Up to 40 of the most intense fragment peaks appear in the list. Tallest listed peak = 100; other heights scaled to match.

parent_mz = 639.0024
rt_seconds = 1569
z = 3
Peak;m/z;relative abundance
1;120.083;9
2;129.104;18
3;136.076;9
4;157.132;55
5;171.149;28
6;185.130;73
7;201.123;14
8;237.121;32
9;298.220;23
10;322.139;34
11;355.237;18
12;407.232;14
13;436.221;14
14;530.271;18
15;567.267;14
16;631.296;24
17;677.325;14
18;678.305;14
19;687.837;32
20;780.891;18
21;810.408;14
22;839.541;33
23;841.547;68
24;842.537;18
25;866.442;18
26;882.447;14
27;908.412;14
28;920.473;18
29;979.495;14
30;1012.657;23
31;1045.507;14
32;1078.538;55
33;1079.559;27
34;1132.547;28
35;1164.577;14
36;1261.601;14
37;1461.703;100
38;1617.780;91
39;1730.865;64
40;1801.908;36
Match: LALGVSLESYHLDNVER (almost certain, 99%)
Precursor error: +0.4 ppm
Observed mass: 1913.985 Da
Order not fixed by the main ion series: H11-R17
Fragment matches: immonium Y 136.076, a2 157.132, b2 185.130, int. SL 201.123, b4 355.237, y10 2+ 631.296, y11 2+ 687.837, y13 2+ 780.891, y7 882.447, y8 1045.507, y9 1132.547, y10 1261.601, y12 1461.703, y14 1617.780, y15 1730.865, y16 1801.908

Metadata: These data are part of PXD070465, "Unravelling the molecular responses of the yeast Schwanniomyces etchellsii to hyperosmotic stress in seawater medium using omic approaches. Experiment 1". Recorded for this sample: organism: Schwanniomyces etchellsii; strain: CECT 11406; material: yeast cells. The digesting enzyme was trypsin. The peptides were measured on TripleTOF 6600+.